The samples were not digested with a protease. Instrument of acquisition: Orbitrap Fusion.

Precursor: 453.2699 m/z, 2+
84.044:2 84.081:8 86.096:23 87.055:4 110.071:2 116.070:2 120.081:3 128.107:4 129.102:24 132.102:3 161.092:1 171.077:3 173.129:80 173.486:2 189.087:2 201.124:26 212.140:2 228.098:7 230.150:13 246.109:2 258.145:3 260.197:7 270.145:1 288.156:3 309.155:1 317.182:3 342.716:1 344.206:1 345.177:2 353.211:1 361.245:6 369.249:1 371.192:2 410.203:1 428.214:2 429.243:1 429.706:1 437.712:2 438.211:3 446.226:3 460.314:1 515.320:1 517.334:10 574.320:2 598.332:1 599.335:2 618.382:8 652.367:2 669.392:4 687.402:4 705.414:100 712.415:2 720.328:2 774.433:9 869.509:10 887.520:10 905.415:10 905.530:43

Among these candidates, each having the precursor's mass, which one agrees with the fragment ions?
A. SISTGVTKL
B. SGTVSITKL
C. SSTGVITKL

A, peptide SISTGVTKL. Looking at matched b and y ions, we get 12 for A, 6 for B and 4 for C.

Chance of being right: 99%
Interpreted peaks:
705.41 y7
173.13 a2
905.53 p
201.12 b2
86.10 Imm-L/I
230.15 int(TK)
517.33 y5
774.43 b8
618.38 y6
84.08 Imm-K-NH3
260.20 y2
228.10 int(STG-H2O)
361.25 y3
687.40 y7-H2O
132.10 y1
171.08 int(ST-H2O)
288.16 b3
258.15 int(TGV)
446.23 b5
428.21 b5-H2O
212.14 int(TK-H2O)
246.11 int(STG)
189.09 int(ST)
371.19 b4-H2O
345.18 int(STGV)
353.21 y7^2
460.31 y4
161.09 int(ST-CO)
270.15 b3-H2O
344.21 y7-H2O^2